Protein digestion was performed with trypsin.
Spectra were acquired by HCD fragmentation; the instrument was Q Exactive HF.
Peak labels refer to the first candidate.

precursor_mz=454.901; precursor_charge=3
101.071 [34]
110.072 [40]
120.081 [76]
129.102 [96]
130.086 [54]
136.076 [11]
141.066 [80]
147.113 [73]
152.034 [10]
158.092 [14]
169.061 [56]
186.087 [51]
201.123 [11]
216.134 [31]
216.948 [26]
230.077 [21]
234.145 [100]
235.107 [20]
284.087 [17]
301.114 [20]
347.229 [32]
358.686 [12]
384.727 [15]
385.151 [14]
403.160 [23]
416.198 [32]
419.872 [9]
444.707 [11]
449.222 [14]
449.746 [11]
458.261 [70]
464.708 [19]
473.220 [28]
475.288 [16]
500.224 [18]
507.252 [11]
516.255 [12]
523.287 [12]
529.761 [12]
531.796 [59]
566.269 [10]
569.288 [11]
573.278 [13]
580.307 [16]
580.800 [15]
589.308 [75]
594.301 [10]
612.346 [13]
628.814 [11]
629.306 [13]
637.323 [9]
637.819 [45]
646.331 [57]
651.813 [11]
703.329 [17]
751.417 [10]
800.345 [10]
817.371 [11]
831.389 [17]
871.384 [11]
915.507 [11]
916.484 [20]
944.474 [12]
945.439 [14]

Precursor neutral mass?
Result 1361.681 Da; calc: (m/z − 1.00728) × 3.

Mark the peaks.
147.113 y1 +K, 234.145 y2 +S, 347.229 y3 +L, 475.288 y4 +Q, 612.346 y5 +H, 384.727 y6²⁺ +R, 915.507 y7 +F, 458.261 y7²⁺, 531.796 y8²⁺ +F, 589.308 y9²⁺ +D, 646.331 y10²⁺ +N, 186.087 b2 +AN, 301.114 b3 +D, 444.707 b7²⁺, 129.102 y1-H2O, 130.086 y1-NH3, 216.134 y2-H2O, 751.417 y6-NH3, 449.746 y7-NH3²⁺, 523.287 y8-NH3²⁺, 580.307 y9-H2O²⁺, 580.800 y9-NH3²⁺, 637.323 y10-H2O²⁺, 637.819 y10-NH3²⁺, 169.061 b2-NH3, 284.087 b3-NH3, 871.384 b7-NH3, 500.224 b8-NH3²⁺, 158.092 a2, 449.222 p-NH3³⁺, 201.123 int. LS, 230.077 int. ND, 566.269 int. DFFR, 101.071 immonium Q, 110.072 immonium H, 120.081 immonium F

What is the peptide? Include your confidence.
ANDFFRHQLSK, 99%

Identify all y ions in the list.
y1, y2, y3, y4, y5, y6, y7, y8, y9 and y10.

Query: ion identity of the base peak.
That's y2 at m/z 234.145, in other words the last 2 residues (SK), charge 1+.

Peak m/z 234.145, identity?
m/z 234.145 is due to y2, that is, the last 2 residues (SK), charge 1+.

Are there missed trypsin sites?
It contains 1, located after R6.